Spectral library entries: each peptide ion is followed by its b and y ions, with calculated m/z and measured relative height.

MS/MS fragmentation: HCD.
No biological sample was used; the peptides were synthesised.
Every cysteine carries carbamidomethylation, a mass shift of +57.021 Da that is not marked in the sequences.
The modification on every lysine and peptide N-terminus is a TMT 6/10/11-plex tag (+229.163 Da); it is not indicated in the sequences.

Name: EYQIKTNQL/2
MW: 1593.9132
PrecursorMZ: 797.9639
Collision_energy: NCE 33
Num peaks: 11
359.213 57 b1
522.276 29 b2
560.842 43 b5++
611.366 29 b6++
650.335 43 b3
668.387 57 b7++
732.417 100 b8++
763.419 29 b4
832.509 43 y5
945.593 14 y6
1236.715 29 y8

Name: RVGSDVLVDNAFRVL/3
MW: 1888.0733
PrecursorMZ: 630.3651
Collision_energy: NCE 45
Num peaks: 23
193.639 3 b1++
231.170 2 y2
315.200 3 b4++
372.714 100 b5++
386.271 2 b1
387.271 3 y3
422.248 8 b6++
478.790 9 b7++
528.324 2 b8++
534.340 3 y4
585.838 11 b9++
605.377 4 y5
629.393 1 b4
642.859 5 b10++
678.378 1 b11++
719.420 12 y6
744.420 21 b5
834.447 7 y7
843.489 4 b6
933.515 5 y8
956.573 2 b7
1046.599 2 y9
1145.668 1 y10

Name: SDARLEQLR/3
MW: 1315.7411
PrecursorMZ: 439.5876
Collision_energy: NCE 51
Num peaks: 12
175.119 57 y1
288.203 10 y2
317.202 24 b1
330.187 18 b4++
386.729 1 b5++
416.262 16 y3
432.229 100 b2
443.267 5 y7++
451.251 3 b6++
503.266 17 b3
545.304 21 y4
658.388 20 y5

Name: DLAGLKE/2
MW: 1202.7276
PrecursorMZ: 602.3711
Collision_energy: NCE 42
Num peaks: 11
345.197 100 b1
458.281 40 b2
505.318 29 y2
528.845 8 b6++
529.318 36 b3
586.340 42 b4
618.402 8 y3
675.424 26 y4
699.424 21 b5
746.461 18 y5
859.545 19 y6

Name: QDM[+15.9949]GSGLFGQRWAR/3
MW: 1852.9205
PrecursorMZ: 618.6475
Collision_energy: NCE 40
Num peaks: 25
120.081 83 imm. F
175.119 100 y1
246.156 17 y2
294.672 4 y4++
358.229 34 b1
358.701 4 y5++
387.212 9 y6++
432.235 34 y3
460.746 11 y7++
473.256 74 b2
517.288 4 y8++
545.799 28 y9++
589.315 13 y10++
617.826 45 y11++
620.291 4 b3
677.313 4 b4
691.343 2 y12++
711.854 2 b11++
716.395 2 y5
773.417 13 y6
821.366 21 b6
920.485 6 y7
1033.569 2 y8
1090.590 2 y9
1234.644 2 y11

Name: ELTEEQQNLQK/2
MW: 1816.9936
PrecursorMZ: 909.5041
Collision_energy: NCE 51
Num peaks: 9
359.213 100 b1
376.276 14 y1
472.297 33 b2
504.334 5 y2
573.345 19 b3
617.418 1 y3
702.387 17 b4
831.430 7 b5
959.488 2 b6

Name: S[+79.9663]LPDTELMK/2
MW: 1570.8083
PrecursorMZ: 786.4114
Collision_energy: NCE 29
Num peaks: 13
376.276 38 y1
397.169 48 b1
507.316 18 y2
510.253 12 b2
531.789 4 y7++
620.400 21 y3
722.332 18 b4
749.443 9 y4
850.491 54 y5
965.518 5 y6
1062.570 100 y7
1065.507 4 b7
1175.654 24 y8

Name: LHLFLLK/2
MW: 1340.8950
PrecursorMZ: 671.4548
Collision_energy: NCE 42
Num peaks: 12
343.254 100 b1
376.276 58 y1
480.313 90 b2
489.360 40 y2
593.397 42 b3
602.444 26 y3
740.466 25 b4
749.512 32 y4
853.550 9 b5
862.596 13 y5
966.634 1 b6
999.655 5 y6

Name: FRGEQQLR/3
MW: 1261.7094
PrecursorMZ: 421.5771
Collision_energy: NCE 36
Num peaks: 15
175.119 100 y1
267.173 19 b2++
288.203 25 y2
360.206 34 b4++
377.239 28 b1
416.262 29 y3
424.235 52 b5++
443.746 4 y7++
488.264 70 b6++
544.320 46 y4
673.363 12 y5
719.404 8 b4
730.384 43 y6
847.462 3 b5
975.521 6 b6

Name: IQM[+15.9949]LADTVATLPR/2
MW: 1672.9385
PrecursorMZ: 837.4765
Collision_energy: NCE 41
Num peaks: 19
175.119 21 y1
272.172 47 y2
343.254 76 b1
385.256 16 y3
471.313 59 b2
486.303 11 y4
557.341 12 y5
618.348 10 b3
656.409 19 y6
731.432 8 b4
757.457 100 y7
802.469 4 b5
872.484 16 y8
917.496 7 b6
943.521 23 y9
1018.544 7 b7
1056.605 19 y10
1117.612 2 b8
1188.650 3 b9

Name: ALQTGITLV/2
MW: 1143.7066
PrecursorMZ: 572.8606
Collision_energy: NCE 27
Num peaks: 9
118.086 5 y1
231.170 43 y2
332.218 18 y3
542.350 27 b3
643.398 30 b4
700.419 68 b5
813.503 80 b6
914.551 100 b7
1027.635 7 b8

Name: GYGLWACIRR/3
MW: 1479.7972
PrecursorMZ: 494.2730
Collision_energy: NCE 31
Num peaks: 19
175.119 79 y1
222.656 6 y3++
287.192 6 b1
302.671 6 y4++
331.220 3 y2
338.190 8 y5++
431.229 15 y6++
444.304 5 y3
450.255 8 b2
507.276 45 b3
516.282 6 y8++
604.335 12 y4
620.361 100 b4
653.850 47 b9++
675.372 14 y5
806.440 20 b5
861.451 5 y6
877.477 8 b6
1037.508 3 b7